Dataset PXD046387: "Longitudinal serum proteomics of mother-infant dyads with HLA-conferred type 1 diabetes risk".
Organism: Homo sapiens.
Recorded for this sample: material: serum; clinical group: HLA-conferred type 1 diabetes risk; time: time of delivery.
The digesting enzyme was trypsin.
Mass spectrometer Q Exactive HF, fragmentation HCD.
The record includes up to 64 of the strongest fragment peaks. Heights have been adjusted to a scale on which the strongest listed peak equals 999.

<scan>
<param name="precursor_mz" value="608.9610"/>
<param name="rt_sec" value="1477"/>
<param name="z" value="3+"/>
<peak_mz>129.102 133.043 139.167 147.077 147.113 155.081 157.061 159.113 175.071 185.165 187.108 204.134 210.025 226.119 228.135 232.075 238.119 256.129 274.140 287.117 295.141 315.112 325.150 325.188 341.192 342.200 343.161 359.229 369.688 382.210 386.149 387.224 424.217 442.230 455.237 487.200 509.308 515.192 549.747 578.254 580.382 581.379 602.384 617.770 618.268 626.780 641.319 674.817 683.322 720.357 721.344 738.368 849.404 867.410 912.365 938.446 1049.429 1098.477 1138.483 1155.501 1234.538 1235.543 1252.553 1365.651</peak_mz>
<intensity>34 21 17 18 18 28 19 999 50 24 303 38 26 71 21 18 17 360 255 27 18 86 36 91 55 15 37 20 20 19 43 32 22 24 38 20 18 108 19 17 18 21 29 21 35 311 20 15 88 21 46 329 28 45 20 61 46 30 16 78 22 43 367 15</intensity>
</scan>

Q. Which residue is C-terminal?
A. Lysine (K)

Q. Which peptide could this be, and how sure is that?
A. SVSSVLPGC[Carbamidomethyl]AEPWNHGK (very high)

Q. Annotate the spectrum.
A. 129.102 [y1-H2O], 133.043 [C(cam) immonium], 147.077 [internal SS-CO], 147.113 [y1], 155.081 [internal PG], 157.061 [internal SS-H2O], 159.113 [a2], 175.071 [internal SS], 187.108 [b2], 204.134 [y2], 232.075 [internal C[Carbamidomethyl]A], 256.129 [b3-H2O], 274.140 [b3], 315.112 [internal PGC[Carbamidomethyl]], 341.192 [y3], 343.161 [b4-H2O], 369.688 [y6^2], 386.149 [internal PGC[Carbamidomethyl]A], 387.224 [internal SSVL], 442.230 [b5-H2O], 455.237 [y4], 515.192 [internal PGC[Carbamidomethyl]AE], 549.747 [y9^2], 578.254 [y10^2], 617.770 [y11-H2O^2], 618.268 [y11-NH3^2], 626.780 [y11^2], 641.319 [y5], 683.322 [y12^2], 721.344 [y6-NH3], 738.368 [y6], 849.404 [y7-H2O], 867.410 [y7], 938.446 [y8], 1098.477 [y9], 1138.483 [y10-NH3], 1155.501 [y10], 1234.538 [y11-H2O], 1252.553 [y11]

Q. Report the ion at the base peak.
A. mz=159.113; ion=a2; description=the first 2 residues (SV), charge 1+, minus CO

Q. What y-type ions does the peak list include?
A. y1, y2, y3, y4, y5, y6, y7, y8, y9, y10, y11 and y12.